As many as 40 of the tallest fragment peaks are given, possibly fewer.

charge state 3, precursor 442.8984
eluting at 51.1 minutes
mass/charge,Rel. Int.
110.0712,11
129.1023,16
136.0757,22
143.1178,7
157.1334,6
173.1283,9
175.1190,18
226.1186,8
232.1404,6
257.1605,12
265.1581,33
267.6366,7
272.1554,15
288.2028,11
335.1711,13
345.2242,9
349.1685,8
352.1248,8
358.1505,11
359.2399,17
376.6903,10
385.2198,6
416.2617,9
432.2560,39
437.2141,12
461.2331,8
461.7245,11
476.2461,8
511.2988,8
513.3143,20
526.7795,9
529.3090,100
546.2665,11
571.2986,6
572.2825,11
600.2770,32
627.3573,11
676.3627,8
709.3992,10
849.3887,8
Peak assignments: y1 = 175.1190, y2 = 232.1404, y3 = 345.2242, y4 = 432.2560, y5 = 529.3090, y5^2 = 265.1581, b4 = 437.2141, b5 = 600.2770, b6^2 = 349.1685, y5-18 = 511.2988, y7-18 = 709.3992, a5 = 572.2825, int(HGY) = 358.1505, imm H = 110.0712, imm Y = 136.0757
Leading candidate: IEHGYPTPSLGR (high)
Mass error: +0.4 ppm | Share of listed intensity explained: 57% | Bond coverage: 8 of 11 | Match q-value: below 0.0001

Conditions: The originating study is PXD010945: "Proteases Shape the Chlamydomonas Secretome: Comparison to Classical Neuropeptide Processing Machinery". Organism: Chlamydomonas reinhardtii. Experimental condition: material: soluble secretome of mating gametes; extract: SDS-PAGE gel slice, tryptic digest. The peptides result from digestion with trypsin. Data were collected on Orbitrap Fusion.